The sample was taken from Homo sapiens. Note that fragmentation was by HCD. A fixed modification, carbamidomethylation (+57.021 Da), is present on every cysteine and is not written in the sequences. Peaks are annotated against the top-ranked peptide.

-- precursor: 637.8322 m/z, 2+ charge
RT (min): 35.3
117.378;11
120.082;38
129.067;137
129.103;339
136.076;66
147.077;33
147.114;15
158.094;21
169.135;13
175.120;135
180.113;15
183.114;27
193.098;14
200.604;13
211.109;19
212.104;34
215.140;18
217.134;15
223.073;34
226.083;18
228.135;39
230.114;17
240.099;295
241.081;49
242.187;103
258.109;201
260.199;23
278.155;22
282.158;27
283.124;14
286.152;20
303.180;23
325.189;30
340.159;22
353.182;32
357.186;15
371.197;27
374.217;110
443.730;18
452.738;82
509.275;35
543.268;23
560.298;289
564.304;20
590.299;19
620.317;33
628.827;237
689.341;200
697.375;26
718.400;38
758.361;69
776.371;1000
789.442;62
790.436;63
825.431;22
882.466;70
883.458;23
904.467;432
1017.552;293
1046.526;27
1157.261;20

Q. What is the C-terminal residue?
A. Residue: arginine (R).

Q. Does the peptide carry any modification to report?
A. None.

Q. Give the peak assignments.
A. 175.120 y1, 303.180 y2, 374.217 y3, 560.298 y4, 689.341 y5, 776.371 y6, 904.467 y7, 452.738 y7++, 1017.552 y8, 509.275 y8++, 258.109 b2, 371.197 b3, 158.094 y1-NH3, 286.152 y2-NH3, 357.186 y3-NH3, 543.268 y4-NH3, 758.361 y6-H2O, 443.730 y7-H2O++, 564.304 y9-H2O++, 240.099 b2-H2O, 241.081 b2-NH3, 353.182 b3-H2O, 230.114 a2, 628.827 prec-H2O++, 242.187 int(LK)

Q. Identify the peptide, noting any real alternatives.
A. EQLKSEWAQR
Confidence in the match: 99%

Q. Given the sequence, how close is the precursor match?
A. The theoretical m/z is 637.8280, which gives an error of +6.5 ppm.